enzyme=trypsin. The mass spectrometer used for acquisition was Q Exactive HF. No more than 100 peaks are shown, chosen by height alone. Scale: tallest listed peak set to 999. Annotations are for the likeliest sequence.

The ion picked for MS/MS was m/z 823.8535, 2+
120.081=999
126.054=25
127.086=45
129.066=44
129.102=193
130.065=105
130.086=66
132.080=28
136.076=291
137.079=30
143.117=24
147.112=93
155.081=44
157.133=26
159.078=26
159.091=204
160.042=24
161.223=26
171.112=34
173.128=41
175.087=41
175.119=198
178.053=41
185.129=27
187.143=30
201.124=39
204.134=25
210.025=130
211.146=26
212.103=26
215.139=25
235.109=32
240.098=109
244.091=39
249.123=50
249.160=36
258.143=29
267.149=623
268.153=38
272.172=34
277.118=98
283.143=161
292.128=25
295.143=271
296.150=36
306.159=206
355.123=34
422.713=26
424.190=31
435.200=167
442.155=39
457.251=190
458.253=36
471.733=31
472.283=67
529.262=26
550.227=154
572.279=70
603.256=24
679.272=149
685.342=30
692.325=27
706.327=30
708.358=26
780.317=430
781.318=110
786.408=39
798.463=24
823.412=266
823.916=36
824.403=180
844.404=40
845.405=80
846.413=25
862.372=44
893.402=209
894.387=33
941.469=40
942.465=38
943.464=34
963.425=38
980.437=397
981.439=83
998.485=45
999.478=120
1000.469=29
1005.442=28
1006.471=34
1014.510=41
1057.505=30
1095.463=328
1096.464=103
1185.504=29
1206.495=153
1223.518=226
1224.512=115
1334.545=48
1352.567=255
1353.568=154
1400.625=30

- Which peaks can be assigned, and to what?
  175.119 y_1 | 306.159 y_2 | 435.200 y_3 | 550.227 y_4 | 679.272 y_5 | 780.317 y_6 | 893.402 y_7 | 980.437 y_8 | 1095.463 y_9 | 1223.518 y_10 | 1352.567 y_11 | 295.143 b_2 | 424.190 b_3 | 1206.495 y_10-NH3 | 603.256 y_10-H2O 2+ | 1334.545 y_11-H2O | 267.149 a_2 | 173.128 int. SL-CO | 187.143 int. LT-CO | 201.124 int. SL | 215.139 int. LT | 244.091 int. QD | 249.123 int. FE-CO | 277.118 int. FE | 120.081 Imm-F | 268.153 a_2 isotope | 781.318 y_6 isotope | 981.439 y_8 isotope | 1096.464 y_9 isotope | 1224.512 y_10 isotope | 1353.568 y_11 isotope

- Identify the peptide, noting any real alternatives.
  FFEQDSLTEDEMR
Probability: 99%

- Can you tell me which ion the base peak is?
  Ion Imm-F is the peak at m/z 120.081: the immonium ion of phenylalanine.

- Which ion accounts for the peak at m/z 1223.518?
  m/z 1223.518 is due to y_10, that is, the last 10 residues (QDSLTEDEMR), charge 1+.

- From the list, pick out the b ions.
  b2 and b3.

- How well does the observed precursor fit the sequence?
  m/z (calc) = 823.8538; error = -0.3 ppm.